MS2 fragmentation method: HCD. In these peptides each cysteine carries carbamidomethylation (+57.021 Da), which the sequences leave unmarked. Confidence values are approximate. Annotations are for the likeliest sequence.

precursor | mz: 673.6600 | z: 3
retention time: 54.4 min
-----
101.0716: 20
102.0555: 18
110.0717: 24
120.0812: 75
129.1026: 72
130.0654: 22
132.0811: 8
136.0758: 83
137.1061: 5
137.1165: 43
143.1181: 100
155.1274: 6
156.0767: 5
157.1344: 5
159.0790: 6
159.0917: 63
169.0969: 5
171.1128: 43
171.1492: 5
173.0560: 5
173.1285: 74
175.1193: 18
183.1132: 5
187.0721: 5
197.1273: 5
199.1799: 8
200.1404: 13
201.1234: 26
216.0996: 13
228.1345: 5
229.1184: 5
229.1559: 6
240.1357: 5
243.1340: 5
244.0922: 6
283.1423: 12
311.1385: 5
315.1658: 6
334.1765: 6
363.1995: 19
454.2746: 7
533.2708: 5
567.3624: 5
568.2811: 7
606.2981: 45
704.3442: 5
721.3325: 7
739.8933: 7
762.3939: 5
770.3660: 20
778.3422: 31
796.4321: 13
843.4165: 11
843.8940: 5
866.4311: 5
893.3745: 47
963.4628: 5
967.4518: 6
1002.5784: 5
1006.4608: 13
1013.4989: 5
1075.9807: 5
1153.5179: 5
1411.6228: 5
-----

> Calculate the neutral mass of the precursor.
It is 2017.958 Da, since (m/z − 1.00728) × 3 gives that value.

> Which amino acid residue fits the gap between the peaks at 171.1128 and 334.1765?
The residue matching the gap of 163.0637 is tyrosine (Y), residue mass 163.0633.

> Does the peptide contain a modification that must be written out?
Negative.

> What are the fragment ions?
101.0716 = immonium Q, 102.0555 = immonium E, 120.0812 = immonium F, 136.0758 = immonium Y, 143.1181 = a2, 159.0917 = immonium W, 171.1128 = b2, 173.0560 = internal DG, 175.1193 = y1, 201.1234 = internal LD-CO, 229.1184 = internal LD, 283.1423 = internal YF-CO, 311.1385 = internal YF, 334.1765 = b3, 363.1995 = y3, 533.2708 = internal FKEQ, 606.2981 = y5, 721.3325 = y6, 778.3422 = y7, 866.4311 = b7, 893.3745 = y8, 1006.4608 = y9, 1013.4989 = b8, 1153.5179 = y10

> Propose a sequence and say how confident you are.
AVYFKEQFLDGDGWTSR
ID confidence: 0.99

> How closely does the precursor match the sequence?
The deviation from the calculated m/z of 673.6584 is +2.4 ppm.

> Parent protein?
Calreticulin (CALR, P27797), residues 20 to 36.